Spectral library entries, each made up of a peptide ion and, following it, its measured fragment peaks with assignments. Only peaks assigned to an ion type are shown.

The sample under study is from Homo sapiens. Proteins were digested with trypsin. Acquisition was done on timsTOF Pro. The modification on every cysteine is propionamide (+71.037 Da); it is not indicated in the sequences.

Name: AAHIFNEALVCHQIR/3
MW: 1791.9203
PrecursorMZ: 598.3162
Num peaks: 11
262.131 18 b3-H2O
416.266 24 y3
512.260 16 HIFN internal
553.319 55 y4
627.328 21 y10++
700.860 46 y11++
727.367 100 y5
757.395 14 y12++
783.382 21 b7
826.435 84 y6
854.421 19 b8
Chance of being right: 0.99